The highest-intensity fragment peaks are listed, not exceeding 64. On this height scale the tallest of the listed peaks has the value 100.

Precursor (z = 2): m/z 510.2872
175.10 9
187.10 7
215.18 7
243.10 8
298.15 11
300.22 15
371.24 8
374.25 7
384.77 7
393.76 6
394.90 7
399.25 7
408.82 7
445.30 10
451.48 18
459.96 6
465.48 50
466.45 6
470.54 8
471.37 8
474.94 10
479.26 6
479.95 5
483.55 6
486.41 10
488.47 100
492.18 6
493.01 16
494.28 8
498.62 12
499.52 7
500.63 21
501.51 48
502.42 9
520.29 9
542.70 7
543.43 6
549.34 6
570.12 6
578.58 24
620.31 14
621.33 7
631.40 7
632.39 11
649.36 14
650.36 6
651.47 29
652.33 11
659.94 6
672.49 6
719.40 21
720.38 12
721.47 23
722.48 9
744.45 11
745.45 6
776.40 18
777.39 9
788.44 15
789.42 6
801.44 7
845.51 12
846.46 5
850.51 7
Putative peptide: TLREMLTR, probability 99%
Mass error: +0.5 ppm
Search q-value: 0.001
From protein: 2-oxoglutarate dehydrogenase, mitochondrial (CHLRE_12g537200v5, A0A2K3D581)
Protein's organism: Chlamydomonas reinhardtii
Order taken from the database: T1-L2, M5-L6
Assigned peaks: 175.10 [y1], 520.29 [y4], 649.36 [y5], 215.18 [b2], 744.45 [b6], 845.51 [b7], 632.39 [y5-NH3], 788.44 [y6-NH3], 187.10 [a2], 501.51 [precursor-H2O²⁺], 650.36 [y5 isotope], 745.45 [b6 isotope], 789.42 [y6-NH3 isotope], 846.46 [b7 isotope]

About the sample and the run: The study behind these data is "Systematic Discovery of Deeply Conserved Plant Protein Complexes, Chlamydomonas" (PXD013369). Sample species: Chlamydomonas reinhardtii. The proteins underwent trypsin digestion. Expect fragment mass errors of up to 0.5 m/z.